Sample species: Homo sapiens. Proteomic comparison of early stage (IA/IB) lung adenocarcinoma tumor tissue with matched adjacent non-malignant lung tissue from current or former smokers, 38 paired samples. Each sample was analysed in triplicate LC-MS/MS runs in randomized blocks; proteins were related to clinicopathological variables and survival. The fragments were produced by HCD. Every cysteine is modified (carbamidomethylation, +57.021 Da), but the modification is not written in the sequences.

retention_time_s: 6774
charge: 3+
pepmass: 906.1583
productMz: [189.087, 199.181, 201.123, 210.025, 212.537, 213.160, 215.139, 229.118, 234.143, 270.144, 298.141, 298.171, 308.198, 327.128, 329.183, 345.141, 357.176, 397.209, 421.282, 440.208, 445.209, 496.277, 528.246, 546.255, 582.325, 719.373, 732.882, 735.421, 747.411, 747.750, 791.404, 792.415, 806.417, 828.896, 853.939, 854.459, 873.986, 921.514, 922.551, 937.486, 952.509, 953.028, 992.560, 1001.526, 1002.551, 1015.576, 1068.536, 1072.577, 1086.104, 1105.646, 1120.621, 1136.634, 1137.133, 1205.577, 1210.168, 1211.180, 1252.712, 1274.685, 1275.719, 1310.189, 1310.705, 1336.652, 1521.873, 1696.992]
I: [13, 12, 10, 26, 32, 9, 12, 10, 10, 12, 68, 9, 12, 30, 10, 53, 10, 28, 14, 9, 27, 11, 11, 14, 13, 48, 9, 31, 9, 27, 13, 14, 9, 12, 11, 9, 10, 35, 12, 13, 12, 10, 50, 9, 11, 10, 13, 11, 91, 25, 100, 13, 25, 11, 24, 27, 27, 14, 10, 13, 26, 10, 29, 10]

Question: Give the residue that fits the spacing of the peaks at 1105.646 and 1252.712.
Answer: It works out to 147.066, which fits phenylalanine (F) (residue mass 147.068).

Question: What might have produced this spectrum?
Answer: PAEFTPAVHASLDKFLASVSTVLTSK (prob. 99%)

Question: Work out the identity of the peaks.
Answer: 234.143 -> y2, 735.421 -> y7, 921.514 -> y9, 992.560 -> y10, 1105.646 -> y11, 1252.712 -> y12, 952.509 -> y18^2, 1086.104 -> y21^2, 1136.634 -> y22^2, 1210.168 -> y23^2, 1274.685 -> y24^2, 1310.189 -> y25^2, 298.141 -> b3, 445.209 -> b4, 546.255 -> b5, 1336.652 -> b13, 732.882 -> b14^2, 806.417 -> b15^2, 528.246 -> b5-H2O, 853.939 -> b16-H2O^2, 270.144 -> a3, 1137.133 -> y22^2 M+1

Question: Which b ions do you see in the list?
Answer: b3, b4, b5, b13, b14 and b15.

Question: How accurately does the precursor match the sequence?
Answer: The calculated m/z equals 906.1567; accordingly, the error equals +1.7 ppm.

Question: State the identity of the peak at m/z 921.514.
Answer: The ion at m/z 921.514 is y9, corresponding to the last 9 residues (SVSTVLTSK), charge 1+.